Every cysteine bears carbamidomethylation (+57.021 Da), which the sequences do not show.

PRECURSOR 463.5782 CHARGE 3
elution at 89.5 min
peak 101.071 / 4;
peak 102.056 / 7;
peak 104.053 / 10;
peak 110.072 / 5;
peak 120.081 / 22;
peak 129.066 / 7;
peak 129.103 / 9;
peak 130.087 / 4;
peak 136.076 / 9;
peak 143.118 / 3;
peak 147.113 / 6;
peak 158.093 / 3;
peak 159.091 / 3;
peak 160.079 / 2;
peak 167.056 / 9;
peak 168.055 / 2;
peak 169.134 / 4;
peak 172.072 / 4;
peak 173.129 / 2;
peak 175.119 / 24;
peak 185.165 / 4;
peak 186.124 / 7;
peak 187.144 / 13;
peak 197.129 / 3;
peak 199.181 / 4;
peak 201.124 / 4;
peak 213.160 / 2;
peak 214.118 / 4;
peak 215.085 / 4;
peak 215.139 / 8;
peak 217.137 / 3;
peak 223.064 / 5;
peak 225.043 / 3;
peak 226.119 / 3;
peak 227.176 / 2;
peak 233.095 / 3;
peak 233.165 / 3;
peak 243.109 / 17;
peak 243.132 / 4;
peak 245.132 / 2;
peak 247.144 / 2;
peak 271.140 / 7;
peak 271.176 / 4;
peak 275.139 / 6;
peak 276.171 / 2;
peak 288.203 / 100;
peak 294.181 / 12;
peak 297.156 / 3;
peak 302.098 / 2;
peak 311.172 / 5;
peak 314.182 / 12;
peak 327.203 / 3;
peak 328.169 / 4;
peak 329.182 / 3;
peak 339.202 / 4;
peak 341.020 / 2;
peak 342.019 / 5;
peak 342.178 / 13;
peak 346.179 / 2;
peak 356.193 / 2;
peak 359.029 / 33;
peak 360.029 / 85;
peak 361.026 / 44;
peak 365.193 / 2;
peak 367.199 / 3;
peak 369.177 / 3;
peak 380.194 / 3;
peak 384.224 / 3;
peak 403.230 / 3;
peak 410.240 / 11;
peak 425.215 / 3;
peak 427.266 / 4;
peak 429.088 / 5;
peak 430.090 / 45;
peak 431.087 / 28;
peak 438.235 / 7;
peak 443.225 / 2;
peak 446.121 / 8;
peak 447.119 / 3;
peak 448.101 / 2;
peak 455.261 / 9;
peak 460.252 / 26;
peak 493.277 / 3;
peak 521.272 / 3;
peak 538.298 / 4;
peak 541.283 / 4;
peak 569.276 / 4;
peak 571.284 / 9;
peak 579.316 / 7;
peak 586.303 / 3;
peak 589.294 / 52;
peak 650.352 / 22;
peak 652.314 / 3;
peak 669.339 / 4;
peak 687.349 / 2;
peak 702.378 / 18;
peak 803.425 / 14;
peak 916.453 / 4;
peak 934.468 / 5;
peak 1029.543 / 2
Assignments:
y2+: 288.203
y5+: 589.294
y4+: 460.252
y1+: 175.119
y6+: 702.378
b3+: 243.109
y7+: 803.425
b4+: 342.178
a4+: 314.182
M immonium: 104.053
y5-H2O+: 571.284
b5+: 455.261
b5-NH3+: 438.235
E immonium: 102.056
internal GNV: 271.140
b2+: 129.066
y8+: 934.468
y2-NH3+: 271.176
a2+: 101.071
a5+: 427.266
b6-NH3+: 569.276
internal LMT-H2O: 328.169
b7-H2O+: 669.339
y8-H2O+: 916.453
y3+: 403.230
y1-NH3+: 158.093
internal GNVL: 384.224
b6+: 586.303
internal NVL: 327.203
y9-H2O+: 1029.543
internal EGD: 302.098
y4-NH3+: 443.225
internal LMT: 346.179
b7+: 687.349
Interpretation: AGNVLMTLEGDIR
Confidence: 99%
Modified residues: none
Chemical formula: C58H101N17O20S
Calculated monoisotopic mass: 1387.7129 Da
Share of listed intensity explained: 42%
Bonds covered: 11 of 12
Organism: Homo sapiens
Observed mass: 1387.713 Da
Order not shown by the fragments: A1-G2

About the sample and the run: Material from Homo sapiens was analysed. Sample conditions: material: bladder tissue; method: LC-MS/MS, Q Exactive HF. Digestion: trypsin. Fragmented by HCD.